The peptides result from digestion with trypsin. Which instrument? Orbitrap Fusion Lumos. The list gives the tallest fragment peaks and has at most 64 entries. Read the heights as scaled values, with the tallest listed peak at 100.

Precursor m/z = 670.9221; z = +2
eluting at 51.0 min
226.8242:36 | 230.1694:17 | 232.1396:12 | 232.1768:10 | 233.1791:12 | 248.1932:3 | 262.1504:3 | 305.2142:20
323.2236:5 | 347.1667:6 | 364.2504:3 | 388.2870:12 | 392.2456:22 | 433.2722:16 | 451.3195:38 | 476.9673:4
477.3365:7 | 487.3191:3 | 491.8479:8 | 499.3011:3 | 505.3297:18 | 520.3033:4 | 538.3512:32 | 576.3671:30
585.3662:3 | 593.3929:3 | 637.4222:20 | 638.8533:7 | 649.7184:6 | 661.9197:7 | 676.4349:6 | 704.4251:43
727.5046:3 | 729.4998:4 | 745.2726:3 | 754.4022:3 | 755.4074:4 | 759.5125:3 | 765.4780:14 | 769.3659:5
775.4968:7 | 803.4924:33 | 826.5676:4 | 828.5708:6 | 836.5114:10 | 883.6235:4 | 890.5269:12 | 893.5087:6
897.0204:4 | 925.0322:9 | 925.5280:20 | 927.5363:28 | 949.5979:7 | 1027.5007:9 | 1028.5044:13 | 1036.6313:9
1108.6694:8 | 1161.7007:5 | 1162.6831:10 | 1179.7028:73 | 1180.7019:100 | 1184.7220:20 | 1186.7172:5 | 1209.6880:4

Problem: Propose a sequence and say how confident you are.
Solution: [TMTpro]-SLAQVSK[TMTpro] - very high, 99%

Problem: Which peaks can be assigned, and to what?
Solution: y1+ at 451.32, y2+ at 538.35, y3+ at 637.42, y4+ at 765.48, y5+ at 836.51, y6+ at 949.60, b1+ at 392.25, b2+ at 505.33, b3+ at 576.37, b4+ at 704.43, b5+ at 803.49, b6+ at 890.53, b2-H2O+ at 487.32, a1+ at 364.25, a2+ at 477.34, a4+ at 676.43, a5+ at 775.50, precursor-H2O++ at 661.92, whole tag at 305.21